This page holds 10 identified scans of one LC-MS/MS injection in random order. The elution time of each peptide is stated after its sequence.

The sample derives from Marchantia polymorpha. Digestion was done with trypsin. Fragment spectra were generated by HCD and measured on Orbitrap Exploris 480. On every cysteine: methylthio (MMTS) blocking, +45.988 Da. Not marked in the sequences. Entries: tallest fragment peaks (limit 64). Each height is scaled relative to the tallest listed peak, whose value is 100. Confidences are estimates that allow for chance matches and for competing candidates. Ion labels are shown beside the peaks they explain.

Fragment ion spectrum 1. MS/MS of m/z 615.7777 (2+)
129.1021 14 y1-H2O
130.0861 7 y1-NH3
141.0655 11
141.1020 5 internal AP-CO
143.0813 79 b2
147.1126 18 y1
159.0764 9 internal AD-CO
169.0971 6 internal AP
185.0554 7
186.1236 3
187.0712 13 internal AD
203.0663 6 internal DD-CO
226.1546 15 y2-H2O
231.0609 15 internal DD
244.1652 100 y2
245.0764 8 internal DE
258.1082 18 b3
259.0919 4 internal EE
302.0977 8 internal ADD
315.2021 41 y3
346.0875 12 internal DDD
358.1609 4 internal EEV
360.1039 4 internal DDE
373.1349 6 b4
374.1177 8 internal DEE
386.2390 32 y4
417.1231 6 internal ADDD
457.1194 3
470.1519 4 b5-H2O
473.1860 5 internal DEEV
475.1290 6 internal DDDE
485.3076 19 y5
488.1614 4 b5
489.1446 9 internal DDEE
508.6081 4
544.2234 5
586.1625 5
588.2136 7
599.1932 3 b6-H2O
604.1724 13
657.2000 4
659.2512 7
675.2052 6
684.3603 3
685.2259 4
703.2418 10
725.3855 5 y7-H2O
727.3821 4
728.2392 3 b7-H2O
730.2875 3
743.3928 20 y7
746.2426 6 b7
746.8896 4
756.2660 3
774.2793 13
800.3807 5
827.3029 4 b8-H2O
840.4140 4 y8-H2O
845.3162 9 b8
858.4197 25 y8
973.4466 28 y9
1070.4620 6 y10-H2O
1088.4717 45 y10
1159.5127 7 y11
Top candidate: AADDDEEVAAPK (99%)
Elution time: 32.8 minutes

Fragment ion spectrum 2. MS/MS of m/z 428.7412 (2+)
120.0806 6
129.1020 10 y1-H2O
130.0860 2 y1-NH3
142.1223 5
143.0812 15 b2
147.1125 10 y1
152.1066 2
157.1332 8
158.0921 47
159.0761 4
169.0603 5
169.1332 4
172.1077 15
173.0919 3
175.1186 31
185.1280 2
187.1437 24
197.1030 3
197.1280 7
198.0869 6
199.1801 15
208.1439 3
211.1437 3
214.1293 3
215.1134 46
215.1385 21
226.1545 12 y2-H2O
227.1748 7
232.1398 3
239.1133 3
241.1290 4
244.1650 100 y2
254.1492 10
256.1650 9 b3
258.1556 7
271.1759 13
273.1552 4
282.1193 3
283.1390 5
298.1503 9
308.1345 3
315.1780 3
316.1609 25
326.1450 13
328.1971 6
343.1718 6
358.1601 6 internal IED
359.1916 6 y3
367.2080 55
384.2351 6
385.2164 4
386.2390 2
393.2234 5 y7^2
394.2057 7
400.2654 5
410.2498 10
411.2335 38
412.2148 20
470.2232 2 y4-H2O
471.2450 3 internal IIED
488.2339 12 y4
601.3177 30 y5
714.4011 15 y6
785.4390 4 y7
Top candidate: AAIIEDPK (99%)
Elution time: 36.7 minutes

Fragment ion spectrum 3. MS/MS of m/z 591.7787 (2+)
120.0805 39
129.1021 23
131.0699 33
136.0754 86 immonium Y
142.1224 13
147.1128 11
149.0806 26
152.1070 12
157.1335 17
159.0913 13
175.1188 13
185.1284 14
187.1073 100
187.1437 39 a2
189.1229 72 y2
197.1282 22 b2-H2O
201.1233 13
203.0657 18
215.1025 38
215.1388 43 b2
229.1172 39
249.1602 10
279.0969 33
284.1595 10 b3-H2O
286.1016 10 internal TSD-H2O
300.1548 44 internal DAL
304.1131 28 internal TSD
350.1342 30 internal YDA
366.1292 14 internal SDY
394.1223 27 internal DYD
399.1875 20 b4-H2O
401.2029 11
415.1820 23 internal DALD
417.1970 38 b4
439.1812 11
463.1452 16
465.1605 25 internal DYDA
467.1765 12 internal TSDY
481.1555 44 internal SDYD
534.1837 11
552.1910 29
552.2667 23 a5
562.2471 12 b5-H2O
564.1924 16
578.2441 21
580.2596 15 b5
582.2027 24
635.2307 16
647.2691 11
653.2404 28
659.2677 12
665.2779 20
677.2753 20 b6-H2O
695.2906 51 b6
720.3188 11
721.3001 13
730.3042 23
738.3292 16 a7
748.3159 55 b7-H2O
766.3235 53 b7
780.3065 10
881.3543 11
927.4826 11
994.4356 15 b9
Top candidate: LTSDYDALDVA (99%)
Elution time: 90.2 minutes

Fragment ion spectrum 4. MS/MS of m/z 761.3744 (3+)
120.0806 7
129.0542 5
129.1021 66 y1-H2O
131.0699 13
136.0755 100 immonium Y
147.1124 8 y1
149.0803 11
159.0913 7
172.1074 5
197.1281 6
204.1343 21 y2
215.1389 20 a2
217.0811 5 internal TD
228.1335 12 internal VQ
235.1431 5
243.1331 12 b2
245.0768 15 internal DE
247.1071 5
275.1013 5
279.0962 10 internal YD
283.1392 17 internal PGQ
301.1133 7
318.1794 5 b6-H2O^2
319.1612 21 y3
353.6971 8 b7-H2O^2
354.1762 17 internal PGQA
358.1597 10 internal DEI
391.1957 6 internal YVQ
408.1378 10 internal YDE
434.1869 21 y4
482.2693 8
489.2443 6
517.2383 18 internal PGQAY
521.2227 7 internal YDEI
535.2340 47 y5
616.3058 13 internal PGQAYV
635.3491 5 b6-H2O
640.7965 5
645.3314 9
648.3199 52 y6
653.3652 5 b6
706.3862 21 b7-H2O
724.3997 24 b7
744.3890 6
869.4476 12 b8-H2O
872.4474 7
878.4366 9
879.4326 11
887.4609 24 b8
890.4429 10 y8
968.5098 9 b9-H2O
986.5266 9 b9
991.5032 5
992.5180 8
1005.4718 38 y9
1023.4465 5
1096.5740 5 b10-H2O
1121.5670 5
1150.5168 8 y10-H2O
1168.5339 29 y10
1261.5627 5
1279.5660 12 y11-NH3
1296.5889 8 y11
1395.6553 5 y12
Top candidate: ELKPGQAYVQYDEILTDDGK (99%)
Elution time: 85.5 minutes

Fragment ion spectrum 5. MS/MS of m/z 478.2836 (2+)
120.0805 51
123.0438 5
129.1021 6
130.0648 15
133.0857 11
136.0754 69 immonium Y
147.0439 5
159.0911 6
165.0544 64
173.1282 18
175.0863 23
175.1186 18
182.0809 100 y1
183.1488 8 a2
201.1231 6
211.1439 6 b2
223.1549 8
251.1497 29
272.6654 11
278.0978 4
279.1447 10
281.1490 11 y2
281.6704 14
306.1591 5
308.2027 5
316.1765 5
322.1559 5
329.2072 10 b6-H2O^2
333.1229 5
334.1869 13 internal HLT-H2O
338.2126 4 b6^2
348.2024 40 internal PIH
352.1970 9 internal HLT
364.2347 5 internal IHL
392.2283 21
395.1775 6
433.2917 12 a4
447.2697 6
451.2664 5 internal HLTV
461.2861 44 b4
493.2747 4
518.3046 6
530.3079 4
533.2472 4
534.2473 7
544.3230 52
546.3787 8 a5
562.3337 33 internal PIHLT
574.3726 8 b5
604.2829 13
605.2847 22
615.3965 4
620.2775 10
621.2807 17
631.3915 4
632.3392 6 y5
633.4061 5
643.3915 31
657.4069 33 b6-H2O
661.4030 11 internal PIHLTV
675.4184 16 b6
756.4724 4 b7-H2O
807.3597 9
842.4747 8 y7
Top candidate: IPIHLTVY (99%)
Elution time: 82.1 minutes

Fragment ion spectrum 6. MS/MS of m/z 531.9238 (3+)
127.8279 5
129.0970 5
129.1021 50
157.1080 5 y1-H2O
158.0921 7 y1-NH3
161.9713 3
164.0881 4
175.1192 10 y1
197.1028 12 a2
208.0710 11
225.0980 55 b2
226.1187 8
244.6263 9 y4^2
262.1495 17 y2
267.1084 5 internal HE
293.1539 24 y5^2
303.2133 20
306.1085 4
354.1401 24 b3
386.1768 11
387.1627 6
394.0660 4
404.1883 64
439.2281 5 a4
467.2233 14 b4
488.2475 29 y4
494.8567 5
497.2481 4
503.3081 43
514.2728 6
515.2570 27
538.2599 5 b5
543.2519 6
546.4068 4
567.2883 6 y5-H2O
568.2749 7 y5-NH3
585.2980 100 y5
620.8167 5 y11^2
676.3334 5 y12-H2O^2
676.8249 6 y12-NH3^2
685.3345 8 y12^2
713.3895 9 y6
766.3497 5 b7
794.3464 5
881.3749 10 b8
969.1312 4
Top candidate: SHELANNDKPPESR (99%)
Elution time: 19.1 minutes

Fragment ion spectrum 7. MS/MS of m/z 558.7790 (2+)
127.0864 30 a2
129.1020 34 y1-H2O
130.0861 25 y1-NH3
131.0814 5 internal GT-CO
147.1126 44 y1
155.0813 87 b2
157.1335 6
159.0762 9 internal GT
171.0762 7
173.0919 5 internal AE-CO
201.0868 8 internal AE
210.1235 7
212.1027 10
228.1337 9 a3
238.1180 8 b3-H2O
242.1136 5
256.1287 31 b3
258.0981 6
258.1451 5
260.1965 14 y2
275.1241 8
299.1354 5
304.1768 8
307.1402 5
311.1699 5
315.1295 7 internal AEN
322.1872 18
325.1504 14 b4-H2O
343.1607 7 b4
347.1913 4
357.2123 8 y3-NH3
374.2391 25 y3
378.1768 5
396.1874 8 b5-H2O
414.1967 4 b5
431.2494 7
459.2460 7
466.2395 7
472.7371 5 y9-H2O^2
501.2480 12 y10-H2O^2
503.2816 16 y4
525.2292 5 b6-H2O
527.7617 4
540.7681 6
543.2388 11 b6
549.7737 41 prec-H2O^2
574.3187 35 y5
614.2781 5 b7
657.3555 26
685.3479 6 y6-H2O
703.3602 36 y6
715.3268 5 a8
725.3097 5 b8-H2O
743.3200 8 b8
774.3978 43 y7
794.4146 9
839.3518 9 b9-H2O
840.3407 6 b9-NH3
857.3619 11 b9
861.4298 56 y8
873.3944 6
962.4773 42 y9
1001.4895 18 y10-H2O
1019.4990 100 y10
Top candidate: PGTSAEAENLK (99%)
Elution time: 28.7 minutes

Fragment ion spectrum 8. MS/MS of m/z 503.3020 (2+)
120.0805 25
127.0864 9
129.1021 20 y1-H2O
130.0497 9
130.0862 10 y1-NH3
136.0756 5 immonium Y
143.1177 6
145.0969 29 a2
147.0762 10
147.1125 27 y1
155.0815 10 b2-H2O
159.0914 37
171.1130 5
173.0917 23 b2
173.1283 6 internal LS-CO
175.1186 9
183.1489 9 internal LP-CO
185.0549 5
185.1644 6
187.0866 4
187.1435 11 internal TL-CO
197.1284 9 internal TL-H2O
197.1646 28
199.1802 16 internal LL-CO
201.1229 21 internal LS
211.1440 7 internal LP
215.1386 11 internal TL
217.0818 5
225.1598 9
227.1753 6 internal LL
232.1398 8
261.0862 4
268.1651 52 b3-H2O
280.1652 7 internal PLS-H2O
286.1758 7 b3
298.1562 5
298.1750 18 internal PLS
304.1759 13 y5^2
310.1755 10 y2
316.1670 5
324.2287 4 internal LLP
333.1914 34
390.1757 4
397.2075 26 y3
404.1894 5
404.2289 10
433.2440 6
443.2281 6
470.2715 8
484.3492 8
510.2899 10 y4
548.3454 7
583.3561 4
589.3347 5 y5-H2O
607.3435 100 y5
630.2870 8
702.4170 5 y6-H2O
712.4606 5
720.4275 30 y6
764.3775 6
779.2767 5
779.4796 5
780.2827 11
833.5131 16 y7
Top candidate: ATLLPLSYK (99%)
Elution time: 78.6 minutes

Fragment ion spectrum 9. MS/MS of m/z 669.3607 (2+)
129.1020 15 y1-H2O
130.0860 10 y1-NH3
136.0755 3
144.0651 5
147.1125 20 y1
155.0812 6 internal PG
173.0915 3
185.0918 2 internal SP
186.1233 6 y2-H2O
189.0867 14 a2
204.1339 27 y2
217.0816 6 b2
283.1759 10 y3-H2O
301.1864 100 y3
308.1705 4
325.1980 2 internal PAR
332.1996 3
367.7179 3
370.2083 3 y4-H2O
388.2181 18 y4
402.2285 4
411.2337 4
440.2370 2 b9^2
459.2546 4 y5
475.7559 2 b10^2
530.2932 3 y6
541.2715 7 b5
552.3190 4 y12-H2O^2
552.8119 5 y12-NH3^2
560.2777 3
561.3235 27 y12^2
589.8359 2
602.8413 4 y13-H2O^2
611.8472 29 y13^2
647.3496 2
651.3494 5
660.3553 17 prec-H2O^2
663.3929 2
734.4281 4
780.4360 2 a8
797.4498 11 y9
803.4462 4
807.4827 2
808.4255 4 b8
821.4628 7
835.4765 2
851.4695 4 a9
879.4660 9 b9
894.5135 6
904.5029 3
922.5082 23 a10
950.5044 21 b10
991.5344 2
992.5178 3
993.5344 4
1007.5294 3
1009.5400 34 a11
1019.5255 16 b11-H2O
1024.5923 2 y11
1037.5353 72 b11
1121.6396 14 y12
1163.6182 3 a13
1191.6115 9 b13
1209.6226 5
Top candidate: DTPARPGLAASPGK (99%)
Elution time: 37.9 minutes

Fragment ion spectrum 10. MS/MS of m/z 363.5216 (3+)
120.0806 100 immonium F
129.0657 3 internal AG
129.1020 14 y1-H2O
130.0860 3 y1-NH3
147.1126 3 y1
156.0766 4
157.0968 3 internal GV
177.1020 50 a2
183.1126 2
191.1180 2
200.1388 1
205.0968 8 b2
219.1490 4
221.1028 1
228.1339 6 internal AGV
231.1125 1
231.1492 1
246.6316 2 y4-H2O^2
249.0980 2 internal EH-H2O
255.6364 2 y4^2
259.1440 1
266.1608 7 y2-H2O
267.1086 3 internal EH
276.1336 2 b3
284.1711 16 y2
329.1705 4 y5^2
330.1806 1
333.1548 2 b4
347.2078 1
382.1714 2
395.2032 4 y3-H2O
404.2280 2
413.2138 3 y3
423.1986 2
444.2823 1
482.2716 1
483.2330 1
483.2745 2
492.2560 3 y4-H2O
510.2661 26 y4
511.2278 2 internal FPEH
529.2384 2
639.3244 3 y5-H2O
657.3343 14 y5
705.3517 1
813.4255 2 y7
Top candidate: GFAGVFPEHK (99%)
Elution time: 56.0 minutes